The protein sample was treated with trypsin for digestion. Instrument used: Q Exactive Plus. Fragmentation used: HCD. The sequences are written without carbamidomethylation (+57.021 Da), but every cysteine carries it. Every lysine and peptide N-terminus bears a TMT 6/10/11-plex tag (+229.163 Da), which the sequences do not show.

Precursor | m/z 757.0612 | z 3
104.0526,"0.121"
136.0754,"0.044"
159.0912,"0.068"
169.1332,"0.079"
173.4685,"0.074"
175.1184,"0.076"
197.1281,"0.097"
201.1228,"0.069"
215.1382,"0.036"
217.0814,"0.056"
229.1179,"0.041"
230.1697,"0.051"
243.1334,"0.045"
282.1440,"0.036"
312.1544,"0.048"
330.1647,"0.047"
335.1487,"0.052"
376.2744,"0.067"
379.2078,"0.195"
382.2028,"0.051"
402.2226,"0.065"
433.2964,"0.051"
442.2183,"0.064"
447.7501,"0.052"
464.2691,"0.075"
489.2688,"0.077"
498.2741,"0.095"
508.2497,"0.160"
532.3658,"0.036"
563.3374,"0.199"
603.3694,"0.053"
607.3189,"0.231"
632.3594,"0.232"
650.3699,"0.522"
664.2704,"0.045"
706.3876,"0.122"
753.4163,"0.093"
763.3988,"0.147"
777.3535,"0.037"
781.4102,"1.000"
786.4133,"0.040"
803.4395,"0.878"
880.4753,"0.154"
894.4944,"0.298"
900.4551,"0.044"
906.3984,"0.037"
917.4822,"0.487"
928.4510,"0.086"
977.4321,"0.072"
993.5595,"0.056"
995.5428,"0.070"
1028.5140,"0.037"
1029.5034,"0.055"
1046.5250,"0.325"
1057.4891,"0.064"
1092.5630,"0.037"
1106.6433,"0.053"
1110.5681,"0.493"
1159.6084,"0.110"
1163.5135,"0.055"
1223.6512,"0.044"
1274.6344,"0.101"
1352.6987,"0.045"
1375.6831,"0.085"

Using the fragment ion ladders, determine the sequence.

The 3+ precursor at m/z 757.0612 corresponds to a neutral mass of 2268.162 Da.

y series, read from the C-terminus, starting from water plus a proton (19.018):
y1 175.1184: +156.1006 = R
y3 379.2078: +204.0894 = a mass that would fit F + G
y4 508.2497: +129.0419 = E
y5 607.3189: +99.0692 = V
y6 706.3876: +99.0687 = V
y7 803.4395: +97.0519 = P
y8 917.4822: +114.0427 = N
y9 1046.5250: +129.0428 = E
y10 1159.6084: +113.0834 = L/I
y11 1274.6344: +115.0260 = D
y12 1375.6831: +101.0487 = T
The last y ion falls 893.49 short of MH+, which corresponds to unidentified residues

b series from the N-terminal end, starting value H+ (1.007):
b2 464.2691: +463.2618 = a mass that would fit A + Y, or F + S, or H + P, after taking off the terminal +229.16
b3 563.3374: +99.0683 = V
b4 650.3699: +87.0325 = S
b5 781.4102: +131.0403 = M
b6 894.4944: +113.0842 = L/I
b7 995.5428: +101.0484 = T
b8 1110.5681: +115.0253 = D
b9 1223.6512: +113.0831 = L/I
b10 1352.6987: +129.0475 = E

From these steps alone: [gap 463.2618]VSMLTDLENPVVE[gap 204.0894]R. Any L could be I.

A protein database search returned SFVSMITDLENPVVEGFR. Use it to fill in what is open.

[+229.1629]-SF accounts for the 463.2618 gap (calc. 463.263).
GF accounts for the 204.0894 gap (calc. 204.090).
The whole peptide comes to 2268.166 Da, against 2268.162 measured.

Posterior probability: 99%
Labelled peaks:
104.0526 immonium M
169.1332 int. PV-CO
175.1184 y1
197.1281 int. PV
201.1228 int. DL-CO
215.1382 int. IT
217.0814 int. TD
229.1179 int. DL
230.1697 cleaved tag
243.1334 int. LE
312.1544 int. ITD-H2O
330.1647 int. ITD
379.2078 y3
402.2226 y7++
464.2691 b2
508.2497 y4
563.3374 b3
607.3189 y5
632.3594 b4-H2O
650.3699 b4
706.3876 y6
753.4163 a5
763.3988 b5-H2O
781.4102 b5
786.4133 y7-NH3
803.4395 y7
894.4944 b6
900.4551 y8-NH3
917.4822 y8
995.5428 b7
1028.5140 y9-H2O
1029.5034 y9-NH3
1046.5250 y9
1092.5630 b8-H2O
1110.5681 b8
1159.6084 y10
1223.6512 b9
1274.6344 y11
1352.6987 b10
1375.6831 y12